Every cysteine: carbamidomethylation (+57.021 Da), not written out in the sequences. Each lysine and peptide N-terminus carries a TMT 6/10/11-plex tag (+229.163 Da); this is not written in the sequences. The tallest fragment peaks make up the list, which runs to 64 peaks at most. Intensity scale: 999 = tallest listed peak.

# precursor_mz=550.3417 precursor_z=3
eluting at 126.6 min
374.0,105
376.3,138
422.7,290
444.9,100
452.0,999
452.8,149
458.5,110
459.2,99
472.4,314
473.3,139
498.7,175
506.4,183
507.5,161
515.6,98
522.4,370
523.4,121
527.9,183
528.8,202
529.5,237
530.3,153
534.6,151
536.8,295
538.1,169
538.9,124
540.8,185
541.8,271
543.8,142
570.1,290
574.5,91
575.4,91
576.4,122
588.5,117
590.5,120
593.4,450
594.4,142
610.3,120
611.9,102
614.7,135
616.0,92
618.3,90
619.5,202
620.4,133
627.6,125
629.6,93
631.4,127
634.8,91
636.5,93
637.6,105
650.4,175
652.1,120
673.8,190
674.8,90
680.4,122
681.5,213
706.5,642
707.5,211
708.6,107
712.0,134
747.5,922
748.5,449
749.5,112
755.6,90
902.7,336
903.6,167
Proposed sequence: YLLQPVLAPLHR (prob. 0.99)
Mods: only the fixed ones | Formula: C76[13C]4H130N19[15N]O17 | From protein: Transport and Golgi organization protein 6 homolog (TANGO6, Q9C0B7) | Protein positions: 415-426 | Organism: Homo sapiens | Order not shown by the fragments: Y1-L2, P5-V6, P9-R12
Identified fragments:
- 452.0: y8 2+
- 472.4: b6 2+
- 506.4: b2
- 522.4: y4
- 523.4: y4 13C
- 575.4: y5-H2O
- 576.4: y5-NH3
- 593.4: y5
- 594.4: y5 13C
- 619.5: b3
- 706.5: y6
- 707.5: y6 13C
- 747.5: b4
- 748.5: b4 13C
- 902.7: y8
- 903.6: y8 13C

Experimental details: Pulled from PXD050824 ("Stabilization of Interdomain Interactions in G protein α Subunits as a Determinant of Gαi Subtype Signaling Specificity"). The sample is from Homo sapiens. The digesting enzyme was trypsin. Tandem mass spectra were obtained on Orbitrap Fusion by means of CID fragmentation. Expect fragment mass errors of up to 0.5 m/z.